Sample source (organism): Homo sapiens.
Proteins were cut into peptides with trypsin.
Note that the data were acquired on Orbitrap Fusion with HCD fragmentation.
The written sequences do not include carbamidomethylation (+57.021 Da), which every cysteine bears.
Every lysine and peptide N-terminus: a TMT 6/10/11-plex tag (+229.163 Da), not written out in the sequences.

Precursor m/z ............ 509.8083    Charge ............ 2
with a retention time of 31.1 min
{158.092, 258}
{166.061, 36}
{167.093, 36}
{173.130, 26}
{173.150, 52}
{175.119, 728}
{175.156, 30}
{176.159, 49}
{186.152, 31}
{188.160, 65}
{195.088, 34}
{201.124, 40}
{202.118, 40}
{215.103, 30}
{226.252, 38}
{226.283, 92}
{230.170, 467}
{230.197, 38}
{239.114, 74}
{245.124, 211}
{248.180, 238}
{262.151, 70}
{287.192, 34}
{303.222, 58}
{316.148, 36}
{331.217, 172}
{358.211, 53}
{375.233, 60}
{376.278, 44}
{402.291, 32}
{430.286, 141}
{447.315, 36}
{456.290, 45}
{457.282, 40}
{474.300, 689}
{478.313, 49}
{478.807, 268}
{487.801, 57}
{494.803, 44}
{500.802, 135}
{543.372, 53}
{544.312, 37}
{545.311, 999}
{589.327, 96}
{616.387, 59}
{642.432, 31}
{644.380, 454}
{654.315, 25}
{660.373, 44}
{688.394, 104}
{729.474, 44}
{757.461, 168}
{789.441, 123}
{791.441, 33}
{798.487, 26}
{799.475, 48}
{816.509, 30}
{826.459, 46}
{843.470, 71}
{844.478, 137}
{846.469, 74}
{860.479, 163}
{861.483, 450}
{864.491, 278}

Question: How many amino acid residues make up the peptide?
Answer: The peptide is 7 residues long.

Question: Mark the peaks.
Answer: 158.09 y1-NH3, 175.12 y1, 201.12 int(LS), 215.10 int(VD), 230.17 cleaved tag, 245.12 y2-NH3, 262.15 y2, 303.22 a1, 331.22 b1, 358.21 y3-NH3, 375.23 y3, 402.29 a2, 430.29 b2, 456.29 y4-H2O, 457.28 y4-NH3, 474.30 y4, 500.80 prec-H2O(2+), 545.31 b3, 589.33 y5, 616.39 a4, 644.38 b4, 688.39 y6, 757.46 b5

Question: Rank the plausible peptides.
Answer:
1. TVDVLSR [0.99]

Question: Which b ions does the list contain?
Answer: b1, b2, b3, b4 and b5.

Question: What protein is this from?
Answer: Cell division cycle 7-related protein kinase (CDC7, O00311), residues 313 to 319.

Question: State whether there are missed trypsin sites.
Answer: There are none.

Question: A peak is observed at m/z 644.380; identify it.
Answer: m/z 644.380 is due to b4, that is, the first 4 residues (TVDV), charge 1+.